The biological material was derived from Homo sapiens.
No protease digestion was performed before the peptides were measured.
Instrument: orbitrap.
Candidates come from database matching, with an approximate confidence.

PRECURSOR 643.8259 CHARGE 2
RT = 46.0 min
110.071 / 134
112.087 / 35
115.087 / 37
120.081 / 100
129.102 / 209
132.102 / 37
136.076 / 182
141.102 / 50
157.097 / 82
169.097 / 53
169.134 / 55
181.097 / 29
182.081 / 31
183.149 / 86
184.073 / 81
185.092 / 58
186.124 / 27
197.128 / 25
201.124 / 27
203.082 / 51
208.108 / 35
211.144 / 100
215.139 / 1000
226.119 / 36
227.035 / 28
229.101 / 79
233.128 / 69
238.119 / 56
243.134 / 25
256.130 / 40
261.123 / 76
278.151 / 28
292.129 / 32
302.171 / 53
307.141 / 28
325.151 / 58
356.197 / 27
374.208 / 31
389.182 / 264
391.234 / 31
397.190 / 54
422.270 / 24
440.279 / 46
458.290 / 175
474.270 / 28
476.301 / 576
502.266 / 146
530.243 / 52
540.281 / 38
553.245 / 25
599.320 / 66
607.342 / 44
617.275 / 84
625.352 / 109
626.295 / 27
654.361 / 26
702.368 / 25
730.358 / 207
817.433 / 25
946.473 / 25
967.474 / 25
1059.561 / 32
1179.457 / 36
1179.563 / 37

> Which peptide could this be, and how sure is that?
IPYQPMPASSPV - 99%

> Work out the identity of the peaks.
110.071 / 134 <?>
112.087 / 35 <?>
115.087 / 37 <?>
120.081 / 100 <?>
129.102 / 209 <?>
132.102 / 37 <?>
136.076 / 182 <imm(Y)>
141.102 / 50 <?>
157.097 / 82 <?>
169.097 / 53 <?>
169.134 / 55 <?>
181.097 / 29 <?>
182.081 / 31 <?>
183.149 / 86 <a2>
184.073 / 81 <?>
185.092 / 58 <?>
186.124 / 27 <?>
197.128 / 25 <y2-18>
201.124 / 27 <?>
203.082 / 51 <?>
208.108 / 35 <?>
211.144 / 100 <b2>
215.139 / 1000 <y2>
226.119 / 36 <?>
227.035 / 28 <?>
229.101 / 79 <?>
233.128 / 69 <?>
238.119 / 56 <int PAS-18>
243.134 / 25 <?>
256.130 / 40 <int PAS>
261.123 / 76 <?>
278.151 / 28 <?>
292.129 / 32 <?>
302.171 / 53 <y3>
307.141 / 28 <?>
325.151 / 58 <?>
356.197 / 27 <b3-18>
374.208 / 31 <b3>
389.182 / 264 <int PYQ>
391.234 / 31 <?>
397.190 / 54 <int PMPA>
422.270 / 24 <?>
440.279 / 46 <?>
458.290 / 175 <?>
474.270 / 28 <a4>
476.301 / 576 <?>
502.266 / 146 <b4>
530.243 / 52 <?>
540.281 / 38 <?>
553.245 / 25 <?>
599.320 / 66 <b5>
607.342 / 44 <?>
617.275 / 84 <int PYQPM>
625.352 / 109 <?>
626.295 / 27 <?>
654.361 / 26 <?>
702.368 / 25 <a6>
730.358 / 207 <b6>
817.433 / 25 <?>
946.473 / 25 <?>
967.474 / 25 <b9-18>
1059.561 / 32 <?>
1179.457 / 36 <?>
1179.563 / 37 <?>

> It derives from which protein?
Poly(rC)-binding protein 1 (PCBP1, Q15365), residues 181 to 192.

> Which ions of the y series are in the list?
y2 and y3.

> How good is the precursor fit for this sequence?
Compared with the calculated m/z (643.8261), the error amounts to -0.3 ppm.

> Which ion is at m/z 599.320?
You are looking at b5 at m/z 599.320, which corresponds to the first 5 residues (IPYQP), charge 1+.